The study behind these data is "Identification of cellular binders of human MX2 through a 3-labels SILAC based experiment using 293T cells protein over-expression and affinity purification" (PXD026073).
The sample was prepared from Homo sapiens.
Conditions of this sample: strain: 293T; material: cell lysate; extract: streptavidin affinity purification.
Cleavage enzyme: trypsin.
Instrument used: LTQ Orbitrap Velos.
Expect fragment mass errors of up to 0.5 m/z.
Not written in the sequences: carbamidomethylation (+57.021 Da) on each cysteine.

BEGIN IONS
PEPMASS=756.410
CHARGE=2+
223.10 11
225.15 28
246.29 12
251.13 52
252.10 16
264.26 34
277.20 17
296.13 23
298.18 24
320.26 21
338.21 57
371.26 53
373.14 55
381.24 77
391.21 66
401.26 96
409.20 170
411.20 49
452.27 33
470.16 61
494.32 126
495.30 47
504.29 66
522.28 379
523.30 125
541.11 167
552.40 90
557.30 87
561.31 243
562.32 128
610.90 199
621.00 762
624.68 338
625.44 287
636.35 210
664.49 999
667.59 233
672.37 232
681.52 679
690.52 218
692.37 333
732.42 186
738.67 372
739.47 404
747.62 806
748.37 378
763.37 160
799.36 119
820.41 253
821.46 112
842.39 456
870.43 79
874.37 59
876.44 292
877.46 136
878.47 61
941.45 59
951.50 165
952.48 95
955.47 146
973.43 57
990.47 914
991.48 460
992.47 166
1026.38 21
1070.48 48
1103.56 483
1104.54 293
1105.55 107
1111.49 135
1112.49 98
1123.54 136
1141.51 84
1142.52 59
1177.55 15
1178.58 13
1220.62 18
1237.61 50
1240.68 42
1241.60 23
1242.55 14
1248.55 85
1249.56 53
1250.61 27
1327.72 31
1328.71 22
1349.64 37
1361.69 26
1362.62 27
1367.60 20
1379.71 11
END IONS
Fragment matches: 664.49 [y11(2+)], 990.47 [y8], 747.62 [precursor-18(2+)], 621.00 [y10(2+)], 681.52 [b12(2+)], 1103.56 [y9], 991.48 [y8 M+1], 522.28 [b5], 624.68 [b11(2+)], 692.37 [y5], 1104.54 [y9 M+1], 876.44 [y7], 820.41 [b8], 561.31 [y4], 636.35 [b6], 732.42 [b7-17], 409.20 [b4], 951.50 [b9], 763.37 [y6], 877.46 [y7 M+1], 1111.49 [b10], 494.32 [a5], 523.30 [b5 M+1], 821.46 [b8 M+1], 1112.49 [b10 M+1], 401.26 [y3], 952.48 [b9 M+1], 552.40 [y9(2+)], 1248.55 [b11], 381.24 [a4], 504.29 [b5-18], 391.21 [b4-18], 973.43 [y8-17], 1249.56 [b11 M+1], 1240.68 [y10], 264.26 [y2], 1327.72 [y11], 1362.62 [b12 M+1], 1361.69 [b12], 1241.60 [y10 M+1], 1328.71 [y11 M+1]
Sequences that fit: {"LASHLNLAMCHLK(+4)": "confident, 99%"}
Elemental formula: C65H106[2H]4N20O17S2; Monoisotopic mass: 1510.8050 Da; Intensity explained: 66%; Cleavages seen: 11 of 12; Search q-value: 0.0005; From protein: Peptidyl-prolyl cis-trans isomerase FKBP4 (FKBP4, Q02790); Order taken from the database: L1-A2